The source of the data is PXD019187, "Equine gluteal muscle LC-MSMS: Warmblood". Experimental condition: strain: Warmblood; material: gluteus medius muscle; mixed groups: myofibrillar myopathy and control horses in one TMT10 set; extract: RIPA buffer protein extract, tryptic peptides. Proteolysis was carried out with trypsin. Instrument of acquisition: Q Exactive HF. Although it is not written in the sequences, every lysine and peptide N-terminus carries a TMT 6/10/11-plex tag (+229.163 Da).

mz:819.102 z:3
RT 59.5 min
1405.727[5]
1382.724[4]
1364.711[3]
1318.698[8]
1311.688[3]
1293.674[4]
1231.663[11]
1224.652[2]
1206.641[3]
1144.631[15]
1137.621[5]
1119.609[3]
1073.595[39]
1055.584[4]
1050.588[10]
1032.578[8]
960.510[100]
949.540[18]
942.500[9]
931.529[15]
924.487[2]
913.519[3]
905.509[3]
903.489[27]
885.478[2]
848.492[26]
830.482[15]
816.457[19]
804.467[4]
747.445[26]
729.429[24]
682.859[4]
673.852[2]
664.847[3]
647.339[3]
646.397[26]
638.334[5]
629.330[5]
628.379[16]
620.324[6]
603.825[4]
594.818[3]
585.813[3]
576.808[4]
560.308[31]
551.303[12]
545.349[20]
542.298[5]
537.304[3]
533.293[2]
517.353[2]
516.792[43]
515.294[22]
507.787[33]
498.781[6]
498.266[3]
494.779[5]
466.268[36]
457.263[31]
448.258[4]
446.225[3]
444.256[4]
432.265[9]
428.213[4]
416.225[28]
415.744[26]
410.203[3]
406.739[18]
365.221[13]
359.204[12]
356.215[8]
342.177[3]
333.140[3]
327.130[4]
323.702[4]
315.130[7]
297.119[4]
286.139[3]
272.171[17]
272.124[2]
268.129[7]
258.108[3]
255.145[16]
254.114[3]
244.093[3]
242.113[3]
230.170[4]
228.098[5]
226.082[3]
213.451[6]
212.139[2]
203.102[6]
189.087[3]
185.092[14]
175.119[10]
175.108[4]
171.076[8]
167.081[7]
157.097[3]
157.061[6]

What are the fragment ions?
y1+ = 175.119, y2+ = 272.171, y3+ = 359.204, y4+ = 416.225, y5+ = 515.294, y6+ = 628.379, y7+ = 729.429, y8+ = 816.457, y9+ = 903.489, y10+ = 960.510, y11+ = 1073.595, y11++ = 537.304, y12+ = 1144.631, y13+ = 1231.663, y14+ = 1318.698, y15+ = 1405.727, b2+ = 432.265, b3+ = 545.349, b4+ = 646.397, b5+ = 747.445, b6+ = 848.492, b7+ = 949.540, b8+ = 1050.588, b9+ = 1137.621, b10+ = 1224.652, b11+ = 1311.688, b12+ = 1382.724, y2-NH3+ = 255.145, y3-NH3+ = 342.177, y5-NH3+ = 498.266, y9-H2O+ = 885.478, y10-H2O+ = 942.500, y11-H2O+ = 1055.584, b6-H2O+ = 830.482, b7-H2O+ = 931.529, b8-H2O+ = 1032.578, b9-H2O+ = 1119.609, b10-H2O+ = 1206.641, b11-H2O+ = 1293.674, b12-H2O+ = 1364.711, a3+ = 517.353, internal VG = 157.097, internal SP-H2O = 167.081, internal TS-H2O = 171.076, internal TT-CO = 175.108, internal SP = 185.092, internal TS = 189.087, internal TT = 203.102, internal GSP = 242.113, internal SSSA = 333.140, cleaved tag = 230.170

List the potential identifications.
1) TTITTTTTSSSALGSSTIVGSPR 0.99

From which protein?
Myeloid associated differentiation marker (MYADM, F7D6J0), residues 8 to 30.

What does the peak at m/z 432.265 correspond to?
You are looking at b2+ at m/z 432.265, which corresponds to the first 2 residues (TT), charge 1+.